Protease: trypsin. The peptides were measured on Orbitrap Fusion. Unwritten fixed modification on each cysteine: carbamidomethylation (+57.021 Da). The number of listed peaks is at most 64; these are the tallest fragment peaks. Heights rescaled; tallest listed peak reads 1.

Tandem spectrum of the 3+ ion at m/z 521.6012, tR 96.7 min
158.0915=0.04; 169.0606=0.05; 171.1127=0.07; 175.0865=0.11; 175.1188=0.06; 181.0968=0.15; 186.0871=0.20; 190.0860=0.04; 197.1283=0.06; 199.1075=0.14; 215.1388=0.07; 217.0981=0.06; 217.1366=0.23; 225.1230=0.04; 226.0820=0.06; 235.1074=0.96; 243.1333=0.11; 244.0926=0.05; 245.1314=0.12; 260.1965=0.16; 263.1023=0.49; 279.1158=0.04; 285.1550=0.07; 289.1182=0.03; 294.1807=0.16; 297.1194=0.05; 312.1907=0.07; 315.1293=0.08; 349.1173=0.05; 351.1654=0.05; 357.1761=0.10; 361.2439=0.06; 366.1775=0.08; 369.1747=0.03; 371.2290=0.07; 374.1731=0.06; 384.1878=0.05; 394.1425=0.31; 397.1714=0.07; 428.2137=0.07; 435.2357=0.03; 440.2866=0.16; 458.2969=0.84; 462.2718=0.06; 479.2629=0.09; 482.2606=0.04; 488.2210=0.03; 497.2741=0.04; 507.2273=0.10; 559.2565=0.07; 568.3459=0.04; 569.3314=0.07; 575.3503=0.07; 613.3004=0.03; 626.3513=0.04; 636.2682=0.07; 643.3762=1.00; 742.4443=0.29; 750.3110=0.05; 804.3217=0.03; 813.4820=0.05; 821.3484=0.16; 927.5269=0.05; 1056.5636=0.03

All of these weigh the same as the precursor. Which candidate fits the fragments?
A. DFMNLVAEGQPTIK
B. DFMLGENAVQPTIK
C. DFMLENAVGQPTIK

Answer C: DFMLENAVGQPTIK.

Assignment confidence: 99%
Peak assignments: 158.0915 NA-CO internal, 171.1127 AV internal, 181.0968 PT-H2O internal, 186.0871 NA internal, 197.1283 TI-H2O internal, 199.1075 PT internal, 215.1388 TI internal, 217.1366 ML-CO internal, 225.1230 LE-H2O internal, 226.0820 EN-H2O internal, 235.1074 a2, 243.1333 LE internal, 244.0926 EN internal, 245.1314 ML internal, 260.1965 y2, 263.1023 b2, 279.1158 FM internal, 285.1550 NAV internal, 294.1807 PTI-H2O internal, 297.1194 ENA-H2O internal, 312.1907 PTI internal, 315.1293 ENA internal, 357.1761 LEN internal, 361.2439 y3, 374.1731 MLE internal, 384.1878 GQPT internal, 394.1425 b3, 428.2137 LENA internal, 440.2866 y4-H2O, 458.2969 y4, 507.2273 b4, 568.3459 y5-H2O, 569.3314 y5-NH3, 626.3513 y6-NH3, 636.2682 b5, 643.3762 y6, 742.4443 y7, 750.3110 b6, 804.3217 b7-NH3, 813.4820 y8, 821.3484 b7, 927.5269 y9, 1056.5636 y10